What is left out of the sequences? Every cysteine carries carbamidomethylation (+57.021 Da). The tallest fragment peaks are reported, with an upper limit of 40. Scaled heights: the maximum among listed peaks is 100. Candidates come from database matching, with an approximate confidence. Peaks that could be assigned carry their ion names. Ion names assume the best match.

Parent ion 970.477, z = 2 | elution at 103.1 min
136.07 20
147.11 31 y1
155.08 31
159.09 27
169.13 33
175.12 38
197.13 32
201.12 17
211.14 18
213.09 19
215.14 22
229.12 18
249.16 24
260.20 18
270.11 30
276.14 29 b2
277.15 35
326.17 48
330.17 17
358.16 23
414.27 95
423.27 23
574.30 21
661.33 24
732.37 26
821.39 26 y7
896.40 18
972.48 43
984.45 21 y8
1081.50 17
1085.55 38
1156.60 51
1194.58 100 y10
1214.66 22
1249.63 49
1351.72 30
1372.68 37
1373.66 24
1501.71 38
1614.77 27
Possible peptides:
1. M[+15.9949]KLDELPIYTECIGNK (0.90)
Mods: oxidation on M1
Monoisotopic mass: 1938.9431 Da
Explained intensity: 16%
Bond coverage: 5 of 15
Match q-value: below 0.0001
Taxon: Schistosoma mansoni
Precursor neutral mass: 1938.939 Da

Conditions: The sample was taken from Schistosoma mansoni. The sample: material: male head; time: adult, 45 days after mouse infection; sex: male. Enzyme used for proteolysis: trypsin.